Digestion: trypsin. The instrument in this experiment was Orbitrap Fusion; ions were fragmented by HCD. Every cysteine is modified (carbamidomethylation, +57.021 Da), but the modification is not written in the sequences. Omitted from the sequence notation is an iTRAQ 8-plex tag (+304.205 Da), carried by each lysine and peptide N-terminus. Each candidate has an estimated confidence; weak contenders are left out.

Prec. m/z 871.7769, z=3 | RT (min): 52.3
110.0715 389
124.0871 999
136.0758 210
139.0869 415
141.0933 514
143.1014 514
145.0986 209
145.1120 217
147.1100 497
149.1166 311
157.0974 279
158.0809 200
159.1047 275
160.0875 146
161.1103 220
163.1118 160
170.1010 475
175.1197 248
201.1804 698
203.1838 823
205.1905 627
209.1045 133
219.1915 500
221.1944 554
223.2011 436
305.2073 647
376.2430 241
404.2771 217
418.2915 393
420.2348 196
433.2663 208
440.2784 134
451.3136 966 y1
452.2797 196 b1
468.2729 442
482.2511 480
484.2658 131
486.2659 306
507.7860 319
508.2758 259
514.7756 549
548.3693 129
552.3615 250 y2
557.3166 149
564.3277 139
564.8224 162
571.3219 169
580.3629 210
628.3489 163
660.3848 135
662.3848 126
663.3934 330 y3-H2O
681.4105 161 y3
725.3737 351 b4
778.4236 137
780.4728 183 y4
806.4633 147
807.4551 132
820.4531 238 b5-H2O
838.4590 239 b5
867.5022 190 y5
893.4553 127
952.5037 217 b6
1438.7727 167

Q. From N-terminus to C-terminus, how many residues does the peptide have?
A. 18 residues in total.

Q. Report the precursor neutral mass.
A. 2612.309 Da = 3 × (m/z − 1.00728).

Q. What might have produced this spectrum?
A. FSGELNSQGCFSQSVETK, probability 0.99

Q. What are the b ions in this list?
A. b1, b4, b5 and b6.